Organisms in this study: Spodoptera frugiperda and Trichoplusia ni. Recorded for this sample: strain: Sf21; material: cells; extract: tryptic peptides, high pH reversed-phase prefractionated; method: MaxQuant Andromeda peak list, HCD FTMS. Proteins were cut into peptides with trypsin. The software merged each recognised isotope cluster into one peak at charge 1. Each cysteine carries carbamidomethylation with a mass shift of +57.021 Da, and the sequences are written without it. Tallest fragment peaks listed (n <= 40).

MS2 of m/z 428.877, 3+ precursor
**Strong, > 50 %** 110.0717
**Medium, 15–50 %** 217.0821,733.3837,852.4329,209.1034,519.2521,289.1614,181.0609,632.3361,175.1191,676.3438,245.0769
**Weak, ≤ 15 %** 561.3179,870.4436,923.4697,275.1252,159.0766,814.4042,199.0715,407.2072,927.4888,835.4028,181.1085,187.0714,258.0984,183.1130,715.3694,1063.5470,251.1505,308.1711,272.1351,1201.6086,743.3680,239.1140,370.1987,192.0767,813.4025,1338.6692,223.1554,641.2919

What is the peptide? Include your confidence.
{"DEVAHTITENR": "confident"}

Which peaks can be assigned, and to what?
110.0717 H immonium | 175.1191 y1 | 181.1085 int AH-CO | 209.1034 int AH | 217.0821 a2 | 239.1140 int HT | 245.0769 b2 | 272.1351 y2-NH3 | 289.1614 y2 | 308.1711 int VAH | 519.2521 y4 | 632.3361 y5 | 715.3694 y6-H2O | 733.3837 y6 | 852.4329 y7-H2O | 870.4436 y7 | 923.4697 y8-H2O

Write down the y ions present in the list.
y1, y2, y4, y5, y6 and y7.